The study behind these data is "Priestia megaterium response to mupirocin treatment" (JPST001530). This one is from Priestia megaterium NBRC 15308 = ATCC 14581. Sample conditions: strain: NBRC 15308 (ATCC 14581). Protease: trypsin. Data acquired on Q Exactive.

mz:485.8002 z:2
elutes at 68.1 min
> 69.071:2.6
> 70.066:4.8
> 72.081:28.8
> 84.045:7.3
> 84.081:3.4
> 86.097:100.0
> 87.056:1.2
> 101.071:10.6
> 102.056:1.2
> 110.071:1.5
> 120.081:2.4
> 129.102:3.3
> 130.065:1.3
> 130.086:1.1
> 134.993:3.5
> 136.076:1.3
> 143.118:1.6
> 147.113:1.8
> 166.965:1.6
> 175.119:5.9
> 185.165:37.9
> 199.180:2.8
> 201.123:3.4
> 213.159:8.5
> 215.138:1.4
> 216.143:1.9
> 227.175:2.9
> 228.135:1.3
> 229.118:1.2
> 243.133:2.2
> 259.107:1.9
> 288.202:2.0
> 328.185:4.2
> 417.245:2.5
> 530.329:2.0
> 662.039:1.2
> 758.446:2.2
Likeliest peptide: IVDILLER
Estimated confidence: secure
Also possible: nothing close
Modifications: none | Theoretical neutral mass: 969.5859 Da | Matched intensity: 81% | Bond coverage: 5 of 7 | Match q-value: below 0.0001 | From protein: CbiX family protein (BG04_1915, A0A0B6AMC3) | Protein positions: 108-115 | Taxon: Priestia megaterium | Order not fixed by the main ion series: I1-V2, L6-E7
Fragment matches:
72.081: imm. V
84.045: imm. E-H2O
86.097: imm. L/I
102.056: imm. E
175.119: y1+
185.165: a2+
199.180: internal IL-CO
201.123: internal DI-CO
213.159: b2+
215.138: internal LE-CO
227.175: internal IL
229.118: internal DI
243.133: internal LE
328.185: b3+
417.245: y3+
530.329: y4+
758.446: y6+